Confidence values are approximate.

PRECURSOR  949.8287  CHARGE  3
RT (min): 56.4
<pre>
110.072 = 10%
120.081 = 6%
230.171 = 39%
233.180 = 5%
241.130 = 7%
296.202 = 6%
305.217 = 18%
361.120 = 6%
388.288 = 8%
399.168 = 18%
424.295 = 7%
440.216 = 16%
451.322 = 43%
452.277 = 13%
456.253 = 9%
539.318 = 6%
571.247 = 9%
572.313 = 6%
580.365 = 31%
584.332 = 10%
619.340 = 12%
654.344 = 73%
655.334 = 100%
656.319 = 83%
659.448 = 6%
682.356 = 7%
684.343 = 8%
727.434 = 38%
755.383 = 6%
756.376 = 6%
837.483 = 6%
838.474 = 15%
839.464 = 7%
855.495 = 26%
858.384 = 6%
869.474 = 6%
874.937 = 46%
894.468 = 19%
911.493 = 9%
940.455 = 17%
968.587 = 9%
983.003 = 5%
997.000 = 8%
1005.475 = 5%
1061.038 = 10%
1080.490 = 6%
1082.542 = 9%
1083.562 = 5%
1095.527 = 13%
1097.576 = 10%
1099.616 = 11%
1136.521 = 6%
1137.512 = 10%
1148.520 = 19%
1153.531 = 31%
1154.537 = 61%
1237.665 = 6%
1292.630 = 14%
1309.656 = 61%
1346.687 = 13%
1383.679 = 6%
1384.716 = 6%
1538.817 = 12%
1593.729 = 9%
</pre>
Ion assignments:
* 451.322 = y1
* 580.365 = y2
* 727.434 = y3
* 855.495 = y4
* 968.587 = y5
* 1099.616 = y6
* 1538.817 = y10
* 1097.576 = y15 2+
* 539.318 = b2
* 654.344 = b3
* 911.493 = b5
* 456.253 = b5 2+
* 1309.656 = b8
* 655.334 = b8 2+
* 874.937 = b12 2+
* 940.455 = b13 2+
* 997.000 = b14 2+
* 1061.038 = b15 2+
* 837.483 = y4-H2O
* 838.474 = y4-NH3
* 894.468 = b5-NH3
* 1292.630 = b8-NH3
* 424.295 = a1
* 361.120 = int(NDM)
* 399.168 = int(PWD)
* 440.216 = int(DPLN)
* 684.343 = int(PLNDMI)
* 120.081 = imm. F
* 305.217 = tag ion
Top hit: [TMTpro]-FSDTRPWDPLNDMIQFEK[TMTpro]
ID confidence: 99%
Mods: a TMTpro tag on the N-terminus and a TMTpro tag on K18
Molecular formula: C117[13C]14H197N27[15N]4O37S
Calculated monoisotopic mass: 2846.4558 Da
Backbone bonds with an ion: 10 of 17
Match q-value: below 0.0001
Taxon: Mus musculus
Neutral mass: 2846.464 Da
Order taken from the database: F1-S2, T4-R5, P6-D8, P9-D12

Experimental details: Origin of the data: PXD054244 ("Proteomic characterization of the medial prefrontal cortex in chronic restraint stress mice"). The sample was taken from Mus musculus. Proteolysis was carried out with trypsin. Run on Orbitrap Fusion Lumos.